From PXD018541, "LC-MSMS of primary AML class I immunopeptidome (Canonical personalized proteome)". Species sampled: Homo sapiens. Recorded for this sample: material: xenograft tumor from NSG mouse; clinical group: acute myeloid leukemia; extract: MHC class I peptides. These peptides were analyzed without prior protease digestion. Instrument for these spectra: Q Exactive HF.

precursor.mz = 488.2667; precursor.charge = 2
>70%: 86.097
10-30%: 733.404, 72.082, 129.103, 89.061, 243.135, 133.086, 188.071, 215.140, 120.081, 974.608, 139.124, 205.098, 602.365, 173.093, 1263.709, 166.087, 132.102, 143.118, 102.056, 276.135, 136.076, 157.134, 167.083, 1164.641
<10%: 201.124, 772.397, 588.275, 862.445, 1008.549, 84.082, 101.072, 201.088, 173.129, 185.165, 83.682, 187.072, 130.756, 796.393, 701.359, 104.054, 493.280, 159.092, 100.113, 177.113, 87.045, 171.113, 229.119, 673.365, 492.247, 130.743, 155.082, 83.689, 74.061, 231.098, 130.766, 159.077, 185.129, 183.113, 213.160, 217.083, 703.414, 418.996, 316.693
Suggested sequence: IEMGVRTGL - confident
Modifications: none
Molecular formula: C41H74N12O13S
Precursor error: -3.1 ppm
Matched intensity: 36%
Bonds covered: 4 of 8
Protein: Probable E3 ubiquitin-protein ligase HERC1 (HERC1, Q15751)
Protein's organism: Homo sapiens
Precursor neutral mass: 974.519 Da
Order not shown by the fragments: G4-G8
What each peak is:
72.082	Imm-V
74.061	Imm-T
86.097	Imm-L/I
102.056	Imm-E
104.054	Imm-M
132.102	y(1)
171.113	y(2)-H2O
215.140	a(2)
243.135	b(2)
602.365	y(6)
733.404	y(7)
862.445	y(8)